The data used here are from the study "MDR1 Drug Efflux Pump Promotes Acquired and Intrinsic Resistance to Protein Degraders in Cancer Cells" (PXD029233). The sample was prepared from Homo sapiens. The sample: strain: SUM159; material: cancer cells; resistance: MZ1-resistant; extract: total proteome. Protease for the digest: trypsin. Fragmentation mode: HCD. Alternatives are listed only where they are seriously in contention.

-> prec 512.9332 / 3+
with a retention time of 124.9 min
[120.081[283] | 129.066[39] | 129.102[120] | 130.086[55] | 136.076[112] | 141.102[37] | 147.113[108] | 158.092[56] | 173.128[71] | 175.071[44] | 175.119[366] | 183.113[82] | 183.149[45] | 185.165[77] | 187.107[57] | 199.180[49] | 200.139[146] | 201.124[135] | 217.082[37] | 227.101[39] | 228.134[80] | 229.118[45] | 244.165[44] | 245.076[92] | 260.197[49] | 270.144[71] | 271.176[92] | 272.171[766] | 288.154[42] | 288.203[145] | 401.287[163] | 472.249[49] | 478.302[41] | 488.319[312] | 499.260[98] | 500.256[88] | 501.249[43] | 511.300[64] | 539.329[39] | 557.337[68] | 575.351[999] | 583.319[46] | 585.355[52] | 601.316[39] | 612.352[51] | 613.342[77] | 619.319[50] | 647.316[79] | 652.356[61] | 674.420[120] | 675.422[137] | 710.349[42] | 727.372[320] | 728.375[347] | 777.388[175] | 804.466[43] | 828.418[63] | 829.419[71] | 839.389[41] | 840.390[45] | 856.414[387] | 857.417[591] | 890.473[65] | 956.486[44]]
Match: DRSIFTGLM(ox)IDPR 0.99
Mods: oxidation on M9; Molecular formula: C66H109N19O21S; Precursor error: +0.8 ppm; Matched intensity: 23%; Backbone bonds with an ion: 6 of 12; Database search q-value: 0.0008; Protein: WD repeat-containing protein 75 (WDR75, Q8IWA0); Residues: 333-345; Taxon: Homo sapiens
Annotation: 175.119 is y(1), 272.171 is y(2), 647.316 is y(5), 472.249 is b(4), 619.319 is b(5), 777.388 is b(7), 890.473 is b(8), 158.092 is y(1)-NH3, 583.319 is y(5)-CH4SO, 120.081 is imm(F)